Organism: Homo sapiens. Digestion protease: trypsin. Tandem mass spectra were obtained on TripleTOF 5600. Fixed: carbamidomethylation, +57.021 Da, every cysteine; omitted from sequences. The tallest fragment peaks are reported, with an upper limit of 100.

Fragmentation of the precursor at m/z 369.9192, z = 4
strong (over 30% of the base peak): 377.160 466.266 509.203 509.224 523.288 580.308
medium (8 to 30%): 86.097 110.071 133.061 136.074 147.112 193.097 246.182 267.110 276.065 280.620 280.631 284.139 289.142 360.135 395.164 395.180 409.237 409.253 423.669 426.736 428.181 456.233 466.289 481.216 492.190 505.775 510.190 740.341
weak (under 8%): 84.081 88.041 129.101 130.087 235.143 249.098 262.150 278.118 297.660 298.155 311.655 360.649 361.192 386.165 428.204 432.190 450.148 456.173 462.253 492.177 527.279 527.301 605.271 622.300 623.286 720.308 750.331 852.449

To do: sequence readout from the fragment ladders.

The precursor has m/z 369.9192 and charge 4+, which gives a neutral mass of 1475.648 Da.

y ions read from the C-terminal end; the starting point is water plus a proton (19.018):
y1 147.112: +128.094 = K
y2 246.182: +99.070 = V
y3 409.237: +163.055 = Y
y4 466.266: +57.029 = G
y5 523.288: +57.022 = G
y6 580.308: +57.020 = G
y7 740.341: +160.033 = C(+57.02)
MH+ - last y ion: 736.31 = unidentified residues

The b-ion series, read from the N-terminus, with a start of 1.007 (one proton):
b2 267.110: +266.103 = maybe E + H; order not shown
b3 395.164: +128.054 = Q
b4 509.203: +114.039 = N
b5 622.300: +113.097 = L/I

Joining the ladders at b 622.300 and y 740.341: 115.02 = D

Partial sequence: [266.103]QNLDCGGGYVK. Leu and Ile weigh the same, so both are written L.

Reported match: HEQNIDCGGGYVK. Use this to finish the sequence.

Gap 266.103 -> HE (266.102)
Calculated mass 1475.646 Da; observed 1475.648 Da.

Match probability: 99%
Peak identities:
84.081: imm K-NH3
86.097: imm L/I
88.041: imm D
110.071: imm H
129.101: y1-H2O
130.087: y1-NH3
136.074: imm Y
147.112: y1
246.182: y2
249.098: b2-H2O
262.150: y5(2+)
267.110: b2
276.065: int DC
311.655: b5(2+)
360.649: b6-NH3(2+)
377.160: b3-H2O
395.164: b3
409.237: y3
428.181: y8(2+)
466.266: y4
481.216: a4
492.190: b4-NH3
509.203: b4
523.288: y5
580.308: y6
605.271: b5-NH3
622.300: b5
720.308: b6-NH3
740.341: y7